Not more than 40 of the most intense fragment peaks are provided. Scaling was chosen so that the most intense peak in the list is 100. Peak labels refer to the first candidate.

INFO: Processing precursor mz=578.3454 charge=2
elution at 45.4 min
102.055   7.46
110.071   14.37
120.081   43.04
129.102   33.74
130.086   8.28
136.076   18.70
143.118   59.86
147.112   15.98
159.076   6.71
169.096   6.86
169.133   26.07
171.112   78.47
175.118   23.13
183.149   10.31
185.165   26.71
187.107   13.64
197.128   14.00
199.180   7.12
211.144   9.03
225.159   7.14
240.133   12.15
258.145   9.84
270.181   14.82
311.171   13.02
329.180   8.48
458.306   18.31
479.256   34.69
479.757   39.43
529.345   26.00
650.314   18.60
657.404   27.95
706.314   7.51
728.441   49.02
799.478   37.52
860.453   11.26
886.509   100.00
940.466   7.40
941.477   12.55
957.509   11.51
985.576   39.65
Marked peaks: y9 886.509, b2 171.112, a2 143.118, y7 728.441, y10 985.576, y8 799.478, y6 657.404, y5 529.345, y1 175.118, y4 458.306, b3 270.181, int(VS) 187.107, int(VSA-H2O) 240.133, int(VSA) 258.145, int(VSAA) 329.180, int(VS-H2O) 169.096, int(SA) 159.076
Top candidate: AVVSAAQAGLLR, probability 99%
Mods: none
Elemental formula: C50H90N16O15
Mass error: -0.8 ppm
Protein: Secretory carrier-associated membrane protein 2 (SCAMP2, O15127)
Position in protein: 76-87
Residues whose order the peaks leave open: A1-V2, G9-L11

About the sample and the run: Biological source: Homo sapiens. Sample details: material: ejaculated spermatozoa. Note that fragmentation was by HCD.